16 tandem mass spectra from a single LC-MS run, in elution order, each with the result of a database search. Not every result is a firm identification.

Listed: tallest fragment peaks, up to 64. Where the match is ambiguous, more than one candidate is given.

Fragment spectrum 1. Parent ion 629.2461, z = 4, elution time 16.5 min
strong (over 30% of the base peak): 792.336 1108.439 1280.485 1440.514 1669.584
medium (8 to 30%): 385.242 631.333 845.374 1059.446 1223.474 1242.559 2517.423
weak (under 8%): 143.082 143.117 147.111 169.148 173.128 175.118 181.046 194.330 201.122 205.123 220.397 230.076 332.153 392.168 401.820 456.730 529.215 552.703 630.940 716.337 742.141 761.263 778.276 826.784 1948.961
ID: K[Methyl]LEC[Carbamidomethyl]NGENDC[Carbamidomethyl]GDNSDERDC[Carbamidomethyl]GR (strong, 85%)
Identified fragments: 175.12 = y_1, 392.17 = y_3, 332.15 = y_5²⁺, 792.34 = y_6, 1108.44 = y_9, 1223.47 = y_10, 1280.49 = y_11, 1440.51 = y_12, 778.28 = y_13²⁺, 1669.58 = y_14, 385.24 = b_3, 716.34 = b_6, 845.37 = b_7, 826.78 = y_14-NH3²⁺, 529.22 = b_9-NH3²⁺, 230.08 = int. ND

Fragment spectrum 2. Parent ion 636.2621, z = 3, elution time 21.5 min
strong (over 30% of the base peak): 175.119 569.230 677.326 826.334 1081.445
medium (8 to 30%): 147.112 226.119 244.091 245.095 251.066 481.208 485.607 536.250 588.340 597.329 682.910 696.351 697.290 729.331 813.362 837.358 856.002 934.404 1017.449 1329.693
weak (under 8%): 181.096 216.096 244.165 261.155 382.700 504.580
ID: HSQTDQEPM[Oxidation]C[Carbamidomethyl]PVGM[Dioxidation]NK (weak, 50%); or HSQTDQEP[Oxidation]MC[Carbamidomethyl]PVGM[Dioxidation]NK (weak, 40%)
Identified fragments for the leading candidate: 147.11 = y_1, 261.16 = y_2, 481.21 = y_4, 677.33 = y_6, 837.36 = y_7, 1081.45 = y_9, 569.23 = b_5, 697.29 = b_6, 826.33 = b_7, 1017.45 = y_9-CH4SO, 216.10 = int. SQ, 244.09 = int. DQ, 245.10 = int. PM[Oxidation]

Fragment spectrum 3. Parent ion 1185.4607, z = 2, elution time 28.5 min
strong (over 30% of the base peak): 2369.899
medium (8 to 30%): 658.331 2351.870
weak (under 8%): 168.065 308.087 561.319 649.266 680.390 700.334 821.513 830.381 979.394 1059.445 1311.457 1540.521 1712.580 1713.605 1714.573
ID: RLLC[Carbamidomethyl]N[Deamidated]GDNDC[Carbamidomethyl]GDQSDEANC[Carbamidomethyl]R (strong, 90%)
Identified fragments: 649.27 = y_5, 979.39 = y_8, 1311.46 = y_11, 1540.52 = y_13, 1712.58 = y_15, 658.33 = b_5, 830.38 = b_7, 1059.45 = b_9, 2369.90 = parent

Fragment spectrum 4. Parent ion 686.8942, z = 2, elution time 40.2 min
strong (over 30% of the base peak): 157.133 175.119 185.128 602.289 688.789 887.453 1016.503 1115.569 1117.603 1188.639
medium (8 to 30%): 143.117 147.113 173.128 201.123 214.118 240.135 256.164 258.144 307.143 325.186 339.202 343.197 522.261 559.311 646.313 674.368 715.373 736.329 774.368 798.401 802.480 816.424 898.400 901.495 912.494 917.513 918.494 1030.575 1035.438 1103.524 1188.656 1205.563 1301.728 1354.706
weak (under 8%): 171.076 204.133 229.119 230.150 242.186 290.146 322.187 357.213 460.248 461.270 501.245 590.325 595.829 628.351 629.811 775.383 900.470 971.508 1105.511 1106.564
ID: ALASIDSK[Methyl]LNQAK (strong, 85%)
Identified fragments: 147.11 = y_1, 460.25 = y_4, 802.48 = y_7, 917.51 = y_8, 1030.58 = y_9, 1117.60 = y_10, 559.31 = y_10²⁺, 1188.66 = y_11, 1301.73 = y_12, 185.13 = b_2, 256.16 = b_3, 343.20 = b_4, 201.12 = y_2-NH3, 900.47 = y_8-NH3, 325.19 = b_4-H2O, 157.13 = a_2

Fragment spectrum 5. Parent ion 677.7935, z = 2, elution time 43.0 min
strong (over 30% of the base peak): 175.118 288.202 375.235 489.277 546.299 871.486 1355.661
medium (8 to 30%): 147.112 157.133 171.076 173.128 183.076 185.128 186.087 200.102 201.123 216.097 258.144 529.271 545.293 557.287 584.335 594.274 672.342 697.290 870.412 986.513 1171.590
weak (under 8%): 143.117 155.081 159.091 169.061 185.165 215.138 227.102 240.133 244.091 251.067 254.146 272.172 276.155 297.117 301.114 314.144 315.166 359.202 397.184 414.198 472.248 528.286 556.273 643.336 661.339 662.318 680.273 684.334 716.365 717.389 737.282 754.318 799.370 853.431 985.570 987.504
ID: AQNTWGC[Trioxidation]GNSLR (strong, 90%)
Identified fragments: 175.12 = y_1, 288.20 = y_2, 375.24 = y_3, 489.28 = y_4, 546.30 = y_5, 697.29 = y_6, 754.32 = y_7, 200.10 = b_2, 314.14 = b_3, 472.25 = y_4-NH3, 528.29 = y_5-H2O, 529.27 = y_5-NH3, 737.28 = y_7-NH3, 183.08 = b_2-NH3, 297.12 = b_3-NH3, 397.18 = b_4-H2O, 173.13 = int. SL-CO, 201.12 = int. SL, 216.10 = int. NT, 315.17 = int. NSL, 159.09 = immonium W

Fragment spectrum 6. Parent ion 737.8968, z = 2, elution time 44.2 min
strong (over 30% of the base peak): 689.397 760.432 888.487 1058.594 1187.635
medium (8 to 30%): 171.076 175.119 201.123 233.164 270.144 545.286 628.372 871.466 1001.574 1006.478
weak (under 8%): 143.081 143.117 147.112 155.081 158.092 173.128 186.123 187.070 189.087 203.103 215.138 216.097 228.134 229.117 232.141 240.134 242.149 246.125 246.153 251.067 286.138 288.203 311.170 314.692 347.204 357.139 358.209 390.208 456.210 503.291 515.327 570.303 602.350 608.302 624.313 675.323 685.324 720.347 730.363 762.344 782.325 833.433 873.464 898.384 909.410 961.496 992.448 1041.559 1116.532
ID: STVEGIQASVK[Formyl]TAR (strong, 90%)
Identified fragments: 175.12 = y_1, 246.15 = y_2, 347.20 = y_3, 503.29 = y_4, 689.40 = y_6, 760.43 = y_7, 888.49 = y_8, 1001.57 = y_9, 1058.59 = y_10, 1187.64 = y_11, 189.09 = b_2, 158.09 = y_1-NH3, 871.47 = y_8-NH3, 1041.56 = y_10-NH3, 171.08 = b_2-H2O, 270.14 = b_3-H2O, 456.21 = b_5-H2O, 173.13 = int. TV-CO, 187.07 = int. EG, 201.12 = int. TV, 229.12 = int. VE, 242.15 = int. IQ, 286.14 = int. VEG

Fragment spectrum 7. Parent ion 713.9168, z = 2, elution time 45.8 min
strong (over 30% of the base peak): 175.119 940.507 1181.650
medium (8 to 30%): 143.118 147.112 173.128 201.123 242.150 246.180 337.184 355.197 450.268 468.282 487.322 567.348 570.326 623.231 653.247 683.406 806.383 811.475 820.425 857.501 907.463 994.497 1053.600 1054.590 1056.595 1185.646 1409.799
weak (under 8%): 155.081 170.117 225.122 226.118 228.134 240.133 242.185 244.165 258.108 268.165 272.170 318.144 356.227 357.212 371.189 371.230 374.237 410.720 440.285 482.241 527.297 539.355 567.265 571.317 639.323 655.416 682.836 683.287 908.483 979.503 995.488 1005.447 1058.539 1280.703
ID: K[Methyl]VEAQLQELQVK (strong, 90%)
Identified fragments: 147.11 = y_1, 246.18 = y_2, 374.24 = y_3, 487.32 = y_4, 857.50 = y_7, 1056.60 = y_9, 1185.65 = y_10, 242.19 = b_2, 371.23 = b_3, 570.33 = b_5, 683.41 = b_6, 811.48 = b_7, 940.51 = b_8, 1053.60 = b_9, 527.30 = b_9²⁺, 1181.65 = b_10, 1280.70 = b_11, 356.23 = y_3-H2O, 357.21 = y_3-NH3, 655.42 = a_6, 228.13 = int. QV, 242.15 = int. QL, 258.11 = int. QE, 371.19 = int. LQE

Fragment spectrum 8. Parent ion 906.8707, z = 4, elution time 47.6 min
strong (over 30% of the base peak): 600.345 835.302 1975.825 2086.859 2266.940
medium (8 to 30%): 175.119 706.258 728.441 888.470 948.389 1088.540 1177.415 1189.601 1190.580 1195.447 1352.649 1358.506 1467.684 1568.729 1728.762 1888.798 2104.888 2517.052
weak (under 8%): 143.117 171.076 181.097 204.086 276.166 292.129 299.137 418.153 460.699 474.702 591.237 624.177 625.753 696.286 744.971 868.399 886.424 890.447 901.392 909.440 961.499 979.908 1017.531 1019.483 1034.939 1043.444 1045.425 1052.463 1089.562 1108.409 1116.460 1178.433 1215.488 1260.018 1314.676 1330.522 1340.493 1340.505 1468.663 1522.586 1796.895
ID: K[Methyl]C[Carbamidomethyl]QC[Carbamidomethyl]DELC[Carbamidomethyl]SYYQSC[Carbamidomethyl]C[Carbamidomethyl]TDYTAEC[Carbamidomethyl]KPQVTR (strong, 90%)
Identified fragments: 175.12 = y_1, 276.17 = y_2, 600.35 = y_5, 728.44 = y_6, 888.47 = y_7, 1088.54 = y_9, 1189.60 = y_10, 1352.65 = y_11, 1467.68 = y_12, 1568.73 = y_13, 1728.76 = y_14, 1888.80 = y_15, 1975.83 = y_16, 1052.46 = y_17²⁺, 2266.94 = y_18, 1215.49 = y_19²⁺, 2517.05 = y_20, 591.24 = b_4, 706.26 = b_5, 835.30 = b_6, 418.15 = b_6²⁺, 948.39 = b_7, 474.70 = b_7²⁺, 1108.41 = b_8, 1195.45 = b_9, 1358.51 = b_10, 979.91 = y_16-NH3²⁺, 2086.86 = y_17-NH3, 1043.44 = y_17-H2O²⁺, 1330.52 = y_21-NH3²⁺, 1178.43 = b_9-NH3, 1340.51 = b_10-H2O, 292.13 = int. YQ

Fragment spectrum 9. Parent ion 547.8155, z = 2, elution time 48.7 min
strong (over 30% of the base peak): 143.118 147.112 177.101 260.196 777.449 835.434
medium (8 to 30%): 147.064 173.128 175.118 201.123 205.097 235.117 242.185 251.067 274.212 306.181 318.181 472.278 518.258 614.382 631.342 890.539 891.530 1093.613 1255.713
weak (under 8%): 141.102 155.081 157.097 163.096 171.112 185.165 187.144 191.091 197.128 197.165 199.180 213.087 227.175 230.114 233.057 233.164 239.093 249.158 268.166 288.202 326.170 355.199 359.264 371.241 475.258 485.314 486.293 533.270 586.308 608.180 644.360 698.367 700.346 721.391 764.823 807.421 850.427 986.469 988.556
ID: GFIYK[Methyl]PDLK (moderate, 80%); or GFIYKPD[Methyl]LK (very weak, 5%)
Identified fragments for the leading candidate: 147.11 = y_1, 260.20 = y_2, 472.28 = y_4, 614.38 = y_5, 777.45 = y_6, 890.54 = y_7, 205.10 = b_2, 318.18 = b_3, 835.43 = b_7, 242.19 = y_2-H2O, 177.10 = a_2, 213.09 = int. PD, 306.18 = int. YK[Methyl], 326.17 = int. PDL, 355.20 = int. K[Methyl]PD, 518.26 = int. YK[Methyl]PD

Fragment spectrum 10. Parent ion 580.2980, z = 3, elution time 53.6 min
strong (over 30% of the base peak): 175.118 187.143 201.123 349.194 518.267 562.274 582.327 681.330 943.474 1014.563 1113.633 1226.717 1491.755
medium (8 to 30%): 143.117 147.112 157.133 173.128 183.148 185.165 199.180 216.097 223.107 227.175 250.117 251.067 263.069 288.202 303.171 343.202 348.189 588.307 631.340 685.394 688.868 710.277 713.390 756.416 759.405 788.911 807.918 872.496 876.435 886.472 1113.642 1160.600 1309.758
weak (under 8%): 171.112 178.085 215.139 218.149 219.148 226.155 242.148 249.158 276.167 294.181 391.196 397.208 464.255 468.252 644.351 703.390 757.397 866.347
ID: YSDM[Oxidation]IVAAIQAEK[Methyl]NR (weak, 60%); or YSDM[Oxidation]IVAAIQAE[Methyl]KNR (very weak, 15%)
Identified fragments for the leading candidate: 175.12 = y_1, 631.34 = y_5, 759.41 = y_6, 872.50 = y_7, 1014.56 = y_9, 1113.64 = y_10, 1226.72 = y_11, 1309.76 = y_12-CH4SO, 223.11 = a_2, 242.15 = int. VAA

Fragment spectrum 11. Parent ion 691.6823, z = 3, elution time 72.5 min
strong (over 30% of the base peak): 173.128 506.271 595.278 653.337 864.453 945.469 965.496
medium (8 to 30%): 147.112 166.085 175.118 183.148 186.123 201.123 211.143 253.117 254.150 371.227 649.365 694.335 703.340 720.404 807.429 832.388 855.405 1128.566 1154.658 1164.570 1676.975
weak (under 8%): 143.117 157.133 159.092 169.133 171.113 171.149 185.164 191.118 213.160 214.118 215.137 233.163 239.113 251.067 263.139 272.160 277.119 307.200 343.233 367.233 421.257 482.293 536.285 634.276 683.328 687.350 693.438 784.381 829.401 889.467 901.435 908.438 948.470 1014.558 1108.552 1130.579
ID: M[Dioxidation]KPLDGSALYTGSALDFVR (moderate, 75%)
Identified fragments: 175.12 = y_1, 421.26 = y_3, 536.29 = y_4, 649.37 = y_5, 720.40 = y_6, 807.43 = y_7, 864.45 = y_8, 965.50 = y_9, 1128.57 = y_10, 832.39 = b_8, 945.47 = b_9, 1108.55 = b_10, 948.47 = y_9-NH3, 254.15 = int. SAL-H2O, 272.16 = int. SAL

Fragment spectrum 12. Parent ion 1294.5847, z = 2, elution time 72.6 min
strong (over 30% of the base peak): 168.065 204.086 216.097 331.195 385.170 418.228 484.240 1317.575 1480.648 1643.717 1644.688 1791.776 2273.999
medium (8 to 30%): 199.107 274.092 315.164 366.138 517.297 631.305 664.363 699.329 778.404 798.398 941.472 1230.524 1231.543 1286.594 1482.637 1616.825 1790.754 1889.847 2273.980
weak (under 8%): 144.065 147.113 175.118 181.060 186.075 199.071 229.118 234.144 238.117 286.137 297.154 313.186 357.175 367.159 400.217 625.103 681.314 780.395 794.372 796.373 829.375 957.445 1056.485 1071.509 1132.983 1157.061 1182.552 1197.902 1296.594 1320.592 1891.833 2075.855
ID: SQVPTGEVFYYSC[Carbamidomethyl]EYNFVSPSK (very strong, 99%)
Identified fragments: 147.11 = y_1, 234.14 = y_2, 331.20 = y_3, 418.23 = y_4, 517.30 = y_5, 664.36 = y_6, 778.40 = y_7, 941.47 = y_8, 1317.58 = y_11, 1480.65 = y_12, 1643.72 = y_13, 1790.75 = y_14, 1889.85 = y_15, 2274.00 = y_19, 216.10 = b_2, 315.16 = b_3, 699.33 = b_7, 798.40 = b_8, 313.19 = y_3-H2O, 400.22 = y_4-H2O, 199.07 = b_2-NH3, 297.15 = b_3-H2O, 681.31 = b_7-H2O, 780.40 = b_8-H2O, 199.11 = int. PT, 229.12 = int. EV, 286.14 = int. GEV, 385.17 = int. PTGE, 484.24 = int. PTGEV, 631.31 = int. PTGEVF

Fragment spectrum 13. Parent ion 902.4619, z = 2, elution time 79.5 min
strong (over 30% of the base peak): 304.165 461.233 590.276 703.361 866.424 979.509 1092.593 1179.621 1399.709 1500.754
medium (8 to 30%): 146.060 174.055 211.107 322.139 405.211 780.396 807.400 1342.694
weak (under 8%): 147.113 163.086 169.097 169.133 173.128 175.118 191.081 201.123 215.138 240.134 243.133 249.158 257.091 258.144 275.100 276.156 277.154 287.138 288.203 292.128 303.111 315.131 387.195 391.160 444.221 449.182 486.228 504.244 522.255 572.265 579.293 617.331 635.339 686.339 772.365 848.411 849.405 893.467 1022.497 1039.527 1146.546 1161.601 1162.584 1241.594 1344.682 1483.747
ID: LW[Trp->Kynurenin]TGYSLLYLEGQEK (strong, 85%)
Identified fragments: 147.11 = y_1, 276.16 = y_2, 461.23 = y_4, 590.28 = y_5, 703.36 = y_6, 866.42 = y_7, 979.51 = y_8, 1092.59 = y_9, 1179.62 = y_10, 1342.69 = y_11, 1399.71 = y_12, 1500.75 = y_13, 304.17 = b_2, 405.21 = b_3, 258.14 = y_2-H2O, 572.27 = y_5-H2O, 686.34 = y_6-NH3, 848.41 = y_7-H2O, 849.41 = y_7-NH3, 444.22 = b_4-H2O, 807.40 = b_7-H2O, 173.13 = int. SL-CO, 201.12 = int. SL, 215.14 = int. LE-CO, 243.13 = int. LE, 249.16 = int. LY-CO, 277.15 = int. LY, 292.13 = int. W[Trp->Kynurenin]T, 315.13 = int. EGQ, 322.14 = int. TGY

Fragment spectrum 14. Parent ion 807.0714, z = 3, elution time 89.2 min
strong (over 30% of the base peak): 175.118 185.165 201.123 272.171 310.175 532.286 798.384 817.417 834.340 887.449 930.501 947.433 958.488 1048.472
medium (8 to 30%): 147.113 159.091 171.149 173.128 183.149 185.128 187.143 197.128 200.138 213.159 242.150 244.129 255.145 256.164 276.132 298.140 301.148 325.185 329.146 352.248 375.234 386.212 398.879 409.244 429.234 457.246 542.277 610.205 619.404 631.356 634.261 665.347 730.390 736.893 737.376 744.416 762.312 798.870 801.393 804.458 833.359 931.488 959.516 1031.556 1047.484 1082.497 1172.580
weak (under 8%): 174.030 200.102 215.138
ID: M[Oxidation]RDVVLSIVNDLTIAESN[Deamidated]C[Carbamidomethyl]PR (moderate, 80%)
Identified fragments: 175.12 = y_1, 272.17 = y_2, 634.26 = y_5, 834.34 = y_7, 947.43 = y_8, 1048.47 = y_9, 730.39 = b_6, 817.42 = b_7, 930.50 = b_8, 736.89 = b_13²⁺, 255.15 = y_2-NH3, 457.25 = b_8-NH3²⁺, 801.39 = parent-NH3³⁺, 329.15 = int. VND

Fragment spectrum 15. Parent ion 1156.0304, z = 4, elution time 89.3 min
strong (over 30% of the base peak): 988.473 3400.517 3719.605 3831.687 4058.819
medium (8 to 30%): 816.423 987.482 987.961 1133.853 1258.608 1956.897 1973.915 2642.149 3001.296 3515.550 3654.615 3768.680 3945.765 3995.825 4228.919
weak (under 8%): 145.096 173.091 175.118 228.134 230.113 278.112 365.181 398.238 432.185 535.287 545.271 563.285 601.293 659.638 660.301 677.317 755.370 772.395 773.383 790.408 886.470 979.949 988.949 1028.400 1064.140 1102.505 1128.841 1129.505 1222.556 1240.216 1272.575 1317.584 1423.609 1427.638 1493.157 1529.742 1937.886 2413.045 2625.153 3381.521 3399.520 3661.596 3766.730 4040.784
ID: TAGYGINILGM[Oxidation]DPLSTPFDNEFYN[Deamidated]GLC[Carbamidomethyl]NRDRDGNTLTYYR (weak, 60%); or TAGYGINILGM[Oxidation]DPLSTPFDNEFYNGLC[Carbamidomethyl]N[Deamidated]RDRDGNTLTYYR (very weak, 15%); or TAGYGINILGM[Oxidation]DPLSTPFDN[Deamidated]EFYNGLC[Carbamidomethyl]NRDRDGNTLTYYR (very weak, 10%)
Identified fragments for the leading candidate: 175.12 = y_1, 816.42 = y_6, 987.48 = y_8, 1102.51 = y_9, 1258.61 = y_10, 1529.74 = y_12, 1973.92 = y_16, 2642.15 = y_21, 3001.30 = y_24, 3399.52 = y_28, 1133.85 = y_28³⁺, 3661.60 = y_30, 1240.22 = y_31³⁺, 3831.69 = y_32, 4058.82 = y_34, 4228.92 = y_36, 173.09 = b_2, 230.11 = b_3, 563.29 = b_6, 677.32 = b_7, 790.41 = b_8, 1222.56 = b_12, 1956.90 = y_16-NH3, 2625.15 = y_21-NH3, 3381.52 = y_28-H2O, 3654.62 = y_31-CH4SO, 4040.78 = y_34-H2O, 432.19 = b_5-H2O, 545.27 = b_6-H2O, 660.30 = b_7-NH3, 772.40 = b_8-H2O, 773.38 = b_8-NH3, 886.47 = b_9-NH3, 145.10 = a_2, 535.29 = a_6, 228.13 = int. IN, 278.11 = int. GYG, 398.24 = int. GINI

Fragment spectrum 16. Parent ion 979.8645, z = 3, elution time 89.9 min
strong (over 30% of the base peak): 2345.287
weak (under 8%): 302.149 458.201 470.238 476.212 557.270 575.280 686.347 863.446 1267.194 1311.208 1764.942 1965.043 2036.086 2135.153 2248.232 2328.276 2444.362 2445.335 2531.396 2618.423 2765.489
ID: ATFSSVPLAASISAVSLE[Methyl]VAQPGPSNR[Methyl]PR (very weak, 25%)
Identified fragments: 2135.15 = y_21, 2248.23 = y_22, 2345.29 = y_23, 2444.36 = y_24, 2531.40 = y_25, 2618.42 = y_26, 2765.49 = y_27, 2328.28 = y_23-NH3, 302.15 = b_3-H2O, 476.21 = b_5-H2O, 575.28 = b_6-H2O

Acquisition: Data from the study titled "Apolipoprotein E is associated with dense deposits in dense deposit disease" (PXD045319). Species of origin: Homo sapiens. The enzyme used for digestion was trypsin.